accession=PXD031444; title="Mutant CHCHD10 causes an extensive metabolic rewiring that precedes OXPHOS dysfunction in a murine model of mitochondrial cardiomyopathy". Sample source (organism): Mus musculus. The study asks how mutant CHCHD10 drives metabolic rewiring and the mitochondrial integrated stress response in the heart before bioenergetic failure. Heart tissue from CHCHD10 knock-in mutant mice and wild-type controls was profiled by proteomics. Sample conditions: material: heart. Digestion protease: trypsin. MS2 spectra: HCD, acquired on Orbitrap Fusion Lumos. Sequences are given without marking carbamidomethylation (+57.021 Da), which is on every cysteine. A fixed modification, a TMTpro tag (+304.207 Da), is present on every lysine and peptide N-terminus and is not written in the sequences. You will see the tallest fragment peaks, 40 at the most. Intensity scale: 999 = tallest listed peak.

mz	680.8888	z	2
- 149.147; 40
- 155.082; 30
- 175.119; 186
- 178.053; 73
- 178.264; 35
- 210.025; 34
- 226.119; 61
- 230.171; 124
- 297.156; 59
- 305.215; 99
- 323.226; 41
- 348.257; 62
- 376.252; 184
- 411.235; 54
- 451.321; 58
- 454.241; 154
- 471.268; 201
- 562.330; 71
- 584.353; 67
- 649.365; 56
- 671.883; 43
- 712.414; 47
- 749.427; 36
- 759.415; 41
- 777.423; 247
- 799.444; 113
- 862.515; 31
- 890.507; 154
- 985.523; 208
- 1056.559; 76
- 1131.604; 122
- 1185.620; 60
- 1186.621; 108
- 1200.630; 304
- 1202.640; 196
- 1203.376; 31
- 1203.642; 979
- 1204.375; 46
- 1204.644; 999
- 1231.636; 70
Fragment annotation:
- 175.119: y1 +R
- 471.268: y5
- 584.353: y6 +L
- 712.414: y7 +Q
- 799.444: y8 +S
- 985.523: y9 +W
- 376.252: b1 +A
- 562.330: b2 +W
- 649.365: b3 +S
- 777.423: b4 +Q
- 890.507: b5 +L
- 454.241: y5-NH3
- 759.415: b4-H2O
- 348.257: a1
- 749.427: a4
- 862.515: a5
- 671.883: precursor-H2O 2+
- 226.119: internal-PGA
- 297.156: internal-PGAA
- 305.215: intact tag
Top candidate: AWSQLPGAAR (0.99)
Mods: only the fixed ones
Monoisotopic mass: 1359.7584 Da
Mass error: +3.4 ppm
Share of listed intensity explained: 38%
Bonds covered: 6 of 9
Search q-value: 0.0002